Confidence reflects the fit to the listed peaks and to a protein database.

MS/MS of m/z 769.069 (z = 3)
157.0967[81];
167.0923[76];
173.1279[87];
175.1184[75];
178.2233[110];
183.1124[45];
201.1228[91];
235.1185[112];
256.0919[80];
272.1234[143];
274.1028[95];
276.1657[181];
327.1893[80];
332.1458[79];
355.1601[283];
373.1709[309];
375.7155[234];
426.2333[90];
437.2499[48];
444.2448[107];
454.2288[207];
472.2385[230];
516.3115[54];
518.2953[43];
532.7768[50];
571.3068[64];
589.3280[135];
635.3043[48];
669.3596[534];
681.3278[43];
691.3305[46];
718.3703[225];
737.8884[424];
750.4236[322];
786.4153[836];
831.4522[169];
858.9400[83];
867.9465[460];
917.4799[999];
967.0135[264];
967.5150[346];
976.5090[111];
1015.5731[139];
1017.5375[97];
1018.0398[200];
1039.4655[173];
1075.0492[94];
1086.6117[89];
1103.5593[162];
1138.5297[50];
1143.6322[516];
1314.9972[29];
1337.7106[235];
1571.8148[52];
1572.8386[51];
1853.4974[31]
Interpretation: VGDTVVYPHH[Carbamidomethyl]GAALIEAIETR (0.90)
Modifications: carbamidomethylation on H10
Intensity explained: 80%
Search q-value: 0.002
Measured neutral mass: 2304.185 Da
Annotated peaks:
157.0967[81] "b2";
167.0923[76] "none";
173.1279[87] "TV-CO internal";
175.1184[75] "y1";
178.2233[110] "none";
183.1124[45] "TV-H2O internal";
201.1228[91] "TV internal";
235.1185[112] "PH internal";
256.0919[80] "GDT-H2O internal";
272.1234[143] "b3";
274.1028[95] "GDT internal";
276.1657[181] "y2";
327.1893[80] "none";
332.1458[79] "HH[Carbamidomethyl] internal";
355.1601[283] "b4-H2O";
373.1709[309] "b4";
375.7155[234] "none";
426.2333[90] "none";
437.2499[48] "none";
444.2448[107] "a5";
454.2288[207] "b5-H2O";
472.2385[230] "b5";
516.3115[54] "none";
518.2953[43] "y4";
532.7768[50] "none";
571.3068[64] "b6";
589.3280[135] "y5";
635.3043[48] "none";
669.3596[534] "y12²⁺";
681.3278[43] "b13²⁺";
691.3305[46] "none";
718.3703[225] "y6";
737.8884[424] "none";
750.4236[322] "none";
786.4153[836] "y14²⁺";
831.4522[169] "y7";
858.9400[83] "b16²⁺";
867.9465[460] "y15²⁺";
917.4799[999] "y16²⁺";
967.0135[264] "y17²⁺";
967.5150[346] "y17²⁺ iso1";
976.5090[111] "none";
1015.5731[139] "y9";
1017.5375[97] "y18²⁺";
1018.0398[200] "y18²⁺ iso1";
1039.4655[173] "none";
1075.0492[94] "y19²⁺";
1086.6117[89] "y10";
1103.5593[162] "y20²⁺";
1138.5297[50] "none";
1143.6322[516] "y11";
1314.9972[29] "none";
1337.7106[235] "y12";
1571.8148[52] "y14";
1572.8386[51] "none";
1853.4974[31] "none"

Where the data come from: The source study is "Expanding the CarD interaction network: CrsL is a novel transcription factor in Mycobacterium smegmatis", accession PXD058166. The sample derives from Mycolicibacterium smegmatis. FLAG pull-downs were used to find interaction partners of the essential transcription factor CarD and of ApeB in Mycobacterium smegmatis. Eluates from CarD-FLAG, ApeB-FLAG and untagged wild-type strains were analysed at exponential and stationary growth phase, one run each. Conditions of this sample: material: cells; genotype: CarD-FLAG; treatment: anhydrotetracycline induction; dose: 1 ng/mL anhydrotetracycline; time: exponential phase (6 h); medium: Middlebrook 7H9 with 0.2% glycerol and 0.05% Tween 80; extract: anti-FLAG immunoprecipitation eluate. Digestion of the proteins employed trypsin. Tandem mass spectra were obtained on Orbitrap Fusion Lumos by means of HCD fragmentation.